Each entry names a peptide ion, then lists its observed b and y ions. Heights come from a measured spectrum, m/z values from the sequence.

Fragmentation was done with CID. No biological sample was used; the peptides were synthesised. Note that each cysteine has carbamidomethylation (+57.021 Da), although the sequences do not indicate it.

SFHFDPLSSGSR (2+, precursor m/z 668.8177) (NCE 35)
1) 1249.596 : 1 = y11
2) 1162.516 : 1 = b11
3) 1102.528 : 3 = y10
4) 1075.484 : 1 = b10
5) 1018.463 : 1 = b9
6) 965.469 : 44 = y9
7) 931.431 : 1 = b8
8) 844.399 : 2 = b7
9) 818.400 : 36 = y8
10) 731.315 : 1 = b6
11) 703.373 : 71 = y7
12) 634.262 : 30 = b5
13) 625.302 : 3 = y11^2
14) 606.321 : 1 = y6
15) 551.767 : 100 = y10^2
16) 538.246 : 1 = b10^2
17) 519.235 : 9 = b4
18) 509.735 : 1 = b9^2
19) 493.237 : 4 = y5
20) 483.238 : 1 = y9^2
21) 466.219 : 1 = b8^2
22) 422.703 : 1 = b7^2
23) 409.704 : 1 = y8^2
24) 406.204 : 2 = y4
25) 372.167 : 18 = b3
26) 366.161 : 1 = b6^2
27) 352.190 : 1 = y7^2
28) 319.172 : 1 = y3
29) 303.664 : 1 = y6^2
30) 262.151 : 1 = y2
31) 235.108 : 1 = b2

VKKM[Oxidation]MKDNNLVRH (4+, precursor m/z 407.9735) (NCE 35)
1) 995.538 : 1 = y8
2) 991.506 : 1 = b8
3) 877.463 : 1 = b7
4) 867.443 : 1 = y7
5) 765.406 : 1 = y12^2
6) 762.436 : 1 = b6
7) 752.416 : 1 = y6
8) 737.405 : 1 = b12^2
9) 701.358 : 4 = y11^2
10) 659.354 : 1 = b11^2
11) 638.373 : 3 = y5
12) 637.311 : 6 = y10^2
13) 634.341 : 1 = b5
14) 609.820 : 20 = b10^2
15) 563.793 : 2 = y9^2
16) 553.278 : 70 = b9^2
17) 524.330 : 16 = y4
18) 510.606 : 88 = y12^3
19) 503.301 : 2 = b4
20) 498.273 : 39 = y8^2
21) 496.257 : 18 = b8^2
22) 491.939 : 73 = b12^3
23) 467.908 : 100 = y11^3
24) 439.235 : 6 = b7^2
25) 434.225 : 6 = y7^2
26) 425.210 : 8 = y10^3
27) 411.246 : 23 = y3
28) 406.883 : 1 = b10^3
29) 381.722 : 5 = b6^2
30) 376.712 : 22 = y6^2
31) 376.198 : 22 = y9^3
32) 369.188 : 15 = b9^3
33) 356.266 : 2 = b3
34) 332.518 : 2 = y8^3
35) 331.174 : 5 = b8^3
36) 319.690 : 3 = y5^2
37) 317.674 : 2 = b5^2
38) 312.178 : 38 = y2
39) 293.159 : 1 = b7^3
40) 289.819 : 1 = y7^3
41) 262.669 : 8 = y4^2
42) 252.154 : 1 = b4^2
43) 251.477 : 1 = y6^3
44) 228.171 : 7 = b2
45) 213.463 : 1 = y5^3
46) 212.119 : 1 = b5^3
47) 206.127 : 5 = y3^2
48) 175.448 : 6 = y4^3
49) 168.439 : 1 = b4^3
50) 156.077 : 16 = y1
51) 137.754 : 2 = y3^3

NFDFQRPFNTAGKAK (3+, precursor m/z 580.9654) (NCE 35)
1) 1267.585 : 1 = b10
2) 1217.675 : 1 = y11
3) 1166.538 : 1 = b9
4) 1089.616 : 1 = y10
5) 1052.495 : 1 = b8
6) 933.515 : 1 = y9
7) 905.426 : 1 = b7
8) 836.462 : 1 = y8
9) 813.923 : 4 = y14^2
10) 808.374 : 1 = b6
11) 797.892 : 1 = b14^2
12) 762.373 : 1 = b13^2
13) 740.389 : 100 = y13^2
14) 698.326 : 1 = b12^2
15) 689.394 : 3 = y7
16) 682.875 : 12 = y12^2
17) 669.815 : 1 = b11^2
18) 652.273 : 1 = b5
19) 634.296 : 1 = b10^2
20) 609.341 : 12 = y11^2
21) 583.773 : 1 = b9^2
22) 575.351 : 1 = y6
23) 545.312 : 10 = y10^2
24) 526.751 : 1 = b8^2
25) 524.214 : 4 = b4
26) 474.303 : 2 = y5
27) 467.261 : 4 = y9^2
28) 453.217 : 1 = b7^2
29) 404.690 : 1 = b6^2
30) 403.266 : 2 = y4
31) 377.146 : 3 = b3
32) 346.245 : 1 = y3
33) 345.201 : 1 = y7^2
34) 288.179 : 1 = y6^2
35) 262.119 : 8 = b2
36) 237.655 : 1 = y5^2
37) 218.150 : 1 = y2
38) 202.137 : 1 = y4^2

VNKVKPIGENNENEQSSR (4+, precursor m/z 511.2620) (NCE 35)
1) 965.578 : 1 = b9
2) 963.413 : 1 = y8
3) 934.461 : 1 = b17^2
4) 850.914 : 1 = y15^2
5) 849.370 : 1 = y7
6) 847.429 : 1 = b15^2
7) 836.535 : 1 = b8
8) 783.400 : 24 = b14^2
9) 779.514 : 1 = b7
10) 720.327 : 42 = y6
11) 718.878 : 52 = b13^2
12) 666.430 : 1 = b6
13) 661.857 : 85 = b12^2
14) 648.324 : 1 = y17^3
15) 632.263 : 1 = y11^2
16) 623.310 : 1 = b17^3
17) 606.284 : 28 = y5
18) 597.336 : 56 = b11^2
19) 569.377 : 1 = b5
20) 540.314 : 7 = b10^2
21) 539.231 : 1 = y9^2
22) 534.589 : 1 = y14^3
23) 483.293 : 5 = b9^2
24) 479.588 : 54 = b13^3
25) 477.242 : 62 = y4
26) 441.574 : 100 = b12^3
27) 441.282 : 1 = b4
28) 425.188 : 2 = y7^2
29) 418.771 : 1 = b8^2
30) 390.261 : 4 = b7^2
31) 360.667 : 19 = y6^2
32) 360.545 : 19 = b10^3
33) 349.183 : 82 = y3
34) 333.719 : 1 = b6^2
35) 303.646 : 6 = y5^2
36) 279.517 : 1 = b8^3
37) 262.151 : 12 = y2
38) 260.509 : 1 = b7^3
39) 239.124 : 6 = y4^2
40) 222.815 : 1 = b6^3
41) 214.119 : 1 = b2
42) 190.464 : 1 = b5^3
43) 175.119 : 3 = y1
44) 175.095 : 3 = y3^2

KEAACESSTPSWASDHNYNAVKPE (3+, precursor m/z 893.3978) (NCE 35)
1) 1858.766 : 1 = b17
2) 1744.723 : 1 = b16
3) 1714.782 : 1 = y15
4) 1617.729 : 1 = y14
5) 1607.664 : 3 = b15
6) 1530.697 : 1 = y13
7) 1492.637 : 1 = b14
8) 1405.605 : 2 = b13
9) 1344.618 : 2 = y12
10) 1334.568 : 2 = b12
11) 1275.546 : 12 = y23^2
12) 1273.581 : 3 = y11
13) 1217.540 : 82 = b22^2
14) 1211.024 : 5 = y22^2
15) 1186.549 : 2 = y10
16) 1175.506 : 5 = y21^2
17) 1153.493 : 100 = b21^2
18) 1148.489 : 4 = b11
19) 1139.987 : 9 = y20^2
20) 1103.958 : 23 = b20^2
21) 1071.522 : 4 = y9
22) 1068.440 : 8 = b19^2
23) 1059.972 : 7 = y19^2
24) 1011.418 : 6 = b18^2
25) 995.451 : 7 = y18^2
26) 964.404 : 10 = b9
27) 951.935 : 4 = y17^2
28) 934.463 : 3 = y8
29) 929.887 : 3 = b17^2
30) 908.418 : 1 = y16^2
31) 872.865 : 5 = b16^2
32) 863.356 : 4 = b8
33) 857.895 : 9 = y15^2
34) 820.420 : 6 = y7
35) 809.368 : 1 = y14^2
36) 804.336 : 1 = b15^2
37) 776.324 : 2 = b7
38) 765.852 : 3 = y13^2
39) 703.306 : 1 = b13^2
40) 689.292 : 6 = b6
41) 672.813 : 2 = y12^2
42) 667.788 : 1 = b12^2
43) 657.357 : 2 = y6
44) 637.294 : 3 = y11^2
45) 593.778 : 1 = y10^2
46) 560.250 : 1 = b5
47) 543.314 : 1 = y5
48) 536.265 : 4 = y9^2
49) 531.232 : 1 = b10^2
50) 482.706 : 1 = b9^2
51) 472.277 : 2 = y4
52) 432.182 : 1 = b8^2
53) 410.714 : 1 = y7^2
54) 400.219 : 1 = b4
55) 373.208 : 8 = y3
56) 329.182 : 1 = b3
57) 272.160 : 1 = y5^2
58) 258.145 : 1 = b2

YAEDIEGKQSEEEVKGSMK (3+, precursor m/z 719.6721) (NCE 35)
1) 1792.824 : 1 = b16
2) 1607.707 : 2 = b14
3) 1565.748 : 1 = y14
4) 1508.639 : 1 = b13
5) 1436.705 : 1 = y13
6) 1379.683 : 1 = y12
7) 1379.596 : 1 = b12
8) 1251.589 : 6 = y11
9) 1250.554 : 4 = b11
10) 1123.530 : 8 = y10
11) 1121.511 : 1 = b10
12) 1036.498 : 4 = y9
13) 1034.479 : 8 = b9
14) 1005.952 : 8 = b18^2
15) 997.473 : 33 = y18^2
16) 961.954 : 100 = y17^2
17) 940.431 : 3 = b17^2
18) 907.455 : 13 = y8
19) 906.420 : 4 = b8
20) 897.433 : 63 = y16^2
21) 868.405 : 1 = b15^2
22) 839.919 : 37 = y15^2
23) 804.357 : 2 = b14^2
24) 783.377 : 51 = y14^2
25) 778.413 : 11 = y7
26) 778.325 : 11 = b7
27) 754.823 : 2 = b13^2
28) 721.304 : 1 = b6
29) 690.345 : 6 = y12^2
30) 690.302 : 6 = b12^2
31) 649.370 : 11 = y6
32) 626.298 : 6 = y11^2
33) 592.261 : 9 = b5
34) 562.269 : 5 = y10^2
35) 561.259 : 2 = b10^2
36) 550.302 : 11 = y5
37) 479.177 : 9 = b4
38) 454.231 : 8 = y8^2
39) 422.207 : 13 = y4
40) 389.710 : 2 = y7^2
41) 365.185 : 2 = y3
42) 364.150 : 5 = b3
43) 325.189 : 2 = y6^2
44) 278.153 : 1 = y2
45) 235.108 : 10 = b2

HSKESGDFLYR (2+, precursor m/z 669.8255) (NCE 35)
1) 1201.585 : 32 = y10
2) 1164.532 : 8 = b10
3) 1114.553 : 100 = y9
4) 1001.469 : 5 = b9
5) 986.458 : 97 = y8
6) 888.385 : 3 = b8
7) 857.415 : 61 = y7
8) 770.383 : 19 = y6
9) 741.316 : 52 = b7
10) 713.362 : 6 = y5
11) 626.289 : 5 = b6
12) 601.296 : 85 = y10^2
13) 598.335 : 94 = y4
14) 582.770 : 2 = b10^2
15) 569.268 : 8 = b5
16) 557.780 : 14 = y9^2
17) 501.238 : 1 = b9^2
18) 482.236 : 5 = b4
19) 451.266 : 5 = y3
20) 444.696 : 1 = b8^2
21) 429.211 : 1 = y7^2
22) 385.695 : 1 = y6^2
23) 371.162 : 1 = b7^2
24) 357.184 : 1 = y5^2
25) 353.193 : 6 = b3
26) 338.182 : 5 = y2
27) 313.648 : 1 = b6^2
28) 225.098 : 36 = b2

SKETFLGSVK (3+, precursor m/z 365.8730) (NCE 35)
1) 850.430 : 1 = b8
2) 763.398 : 1 = b7
3) 706.377 : 1 = b6
4) 650.387 : 1 = y6
5) 593.293 : 30 = b5
6) 503.319 : 45 = y5
7) 475.253 : 1 = b9^2
8) 446.225 : 8 = b4
9) 440.742 : 2 = y8^2
10) 390.235 : 100 = y4
11) 382.203 : 2 = b7^2
12) 376.221 : 1 = y7^2
13) 353.692 : 88 = b6^2
14) 345.177 : 23 = b3
15) 333.213 : 5 = y3
16) 325.697 : 2 = y6^2
17) 297.150 : 27 = b5^2
18) 252.163 : 39 = y5^2
19) 246.181 : 3 = y2
20) 216.134 : 4 = b2
21) 195.621 : 2 = y4^2
22) 173.092 : 3 = b3^2
23) 167.110 : 1 = y3^2
24) 147.113 : 3 = y1

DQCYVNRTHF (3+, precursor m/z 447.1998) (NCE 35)
1) 1037.447 : 1 = b8
2) 936.469 : 1 = y7
3) 936.399 : 1 = b7
4) 780.298 : 4 = b6
5) 773.405 : 1 = y6
6) 674.337 : 1 = y5
7) 666.255 : 1 = b5
8) 612.783 : 1 = y9^2
9) 587.757 : 15 = b9^2
10) 567.187 : 2 = b4
11) 548.753 : 100 = y8^2
12) 519.227 : 1 = b8^2
13) 468.738 : 21 = y7^2
14) 468.703 : 21 = b7^2
15) 404.193 : 7 = y3
16) 404.123 : 7 = b3
17) 387.206 : 16 = y6^2
18) 337.672 : 9 = y5^2
19) 303.145 : 1 = y2
20) 280.651 : 1 = y4^2
21) 244.093 : 15 = b2
22) 166.086 : 10 = y1
23) 152.076 : 1 = y2^2

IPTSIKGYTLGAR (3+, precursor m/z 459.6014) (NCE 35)
1) 1065.605 : 1 = y10
2) 978.573 : 1 = y9
3) 961.535 : 1 = b9
4) 865.489 : 1 = y8
5) 860.488 : 1 = b8
6) 737.394 : 6 = y7
7) 697.424 : 1 = b7
8) 680.373 : 2 = y6
9) 640.403 : 13 = b6
10) 632.356 : 100 = y12^2
11) 601.843 : 3 = b12^2
12) 583.830 : 73 = y11^2
13) 537.813 : 3 = b10^2
14) 533.306 : 18 = y10^2
15) 517.309 : 8 = y5
16) 512.308 : 3 = b5
17) 489.790 : 7 = y9^2
18) 481.271 : 4 = b9^2
19) 433.248 : 3 = y8^2
20) 430.747 : 26 = b8^2
21) 416.262 : 45 = y4
22) 399.224 : 2 = b4
23) 369.201 : 2 = y7^2
24) 349.216 : 1 = b7^2
25) 340.690 : 1 = y6^2
26) 320.705 : 1 = b6^2
27) 312.192 : 2 = b3
28) 303.178 : 19 = y3
29) 259.158 : 2 = y5^2
30) 246.156 : 1 = y2
31) 211.144 : 16 = b2
32) 208.634 : 2 = y4^2
33) 175.119 : 2 = y1
34) 152.092 : 1 = y3^2

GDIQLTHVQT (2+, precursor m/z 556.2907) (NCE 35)
1) 1054.553 : 1 = y9
2) 992.516 : 17 = b9
3) 939.526 : 1 = y8
4) 864.457 : 15 = b8
5) 826.442 : 7 = y7
6) 765.389 : 10 = b7
7) 698.383 : 11 = y6
8) 628.330 : 10 = b6
9) 585.299 : 15 = y5
10) 527.780 : 17 = y9^2
11) 527.282 : 17 = b5
12) 496.762 : 100 = b9^2
13) 484.251 : 10 = y4
14) 470.267 : 8 = y8^2
15) 432.732 : 3 = b8^2
16) 414.198 : 5 = b4
17) 383.198 : 1 = b7^2
18) 347.193 : 3 = y3
19) 293.153 : 1 = y5^2
20) 286.140 : 4 = b3
21) 248.124 : 3 = y2
22) 173.056 : 1 = b2

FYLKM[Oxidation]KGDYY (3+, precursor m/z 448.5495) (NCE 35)
1) 1033.502 : 1 = y8
2) 999.497 : 1 = b8
3) 920.418 : 1 = y7
4) 884.470 : 1 = b7
5) 827.448 : 1 = b6
6) 792.323 : 2 = y6
7) 699.353 : 1 = b5
8) 645.288 : 1 = y5
9) 598.786 : 62 = y9^2
10) 552.318 : 1 = b4
11) 517.255 : 100 = y8^2
12) 517.193 : 100 = y4
13) 500.252 : 12 = b8^2
14) 460.713 : 5 = y7^2
15) 460.171 : 1 = y3
16) 442.739 : 1 = b7^2
17) 424.223 : 7 = b3
18) 414.228 : 3 = b6^2
19) 396.665 : 1 = y6^2
20) 350.180 : 1 = b5^2
21) 345.145 : 6 = y2
22) 311.139 : 37 = b2
23) 182.081 : 49 = y1

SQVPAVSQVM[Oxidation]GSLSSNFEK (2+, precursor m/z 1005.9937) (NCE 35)
1) 1864.875 : 1 = b18
2) 1795.890 : 1 = y17
3) 1735.832 : 1 = b17
4) 1696.821 : 15 = y16
5) 1599.768 : 1 = y15
6) 1588.764 : 1 = b16
7) 1528.731 : 4 = y14
8) 1474.721 : 1 = b15
9) 1429.663 : 27 = y13
10) 1387.689 : 2 = b14
11) 1342.631 : 5 = y12
12) 1300.657 : 4 = b13
13) 1214.572 : 6 = y11
14) 1187.573 : 2 = b12
15) 1115.504 : 9 = y10
16) 1100.541 : 1 = b11
17) 1043.519 : 3 = b10
18) 968.468 : 8 = y9
19) 962.478 : 2 = y18^2
20) 911.447 : 2 = y8
21) 898.448 : 14 = y17^2
22) 896.484 : 4 = b9
23) 848.914 : 100 = y16^2
24) 824.415 : 3 = y7
25) 800.388 : 1 = y15^2
26) 797.415 : 3 = b8
27) 764.869 : 1 = y14^2
28) 715.335 : 1 = y13^2
29) 711.331 : 7 = y6
30) 671.819 : 1 = y12^2
31) 669.357 : 2 = b7
32) 624.299 : 4 = y5
33) 607.790 : 1 = y11^2
34) 582.325 : 8 = b6
35) 558.255 : 1 = y10^2
36) 537.267 : 2 = y4
37) 484.738 : 1 = y9^2
38) 483.256 : 2 = b5
39) 423.224 : 1 = y3
40) 412.219 : 1 = b4
41) 315.166 : 1 = b3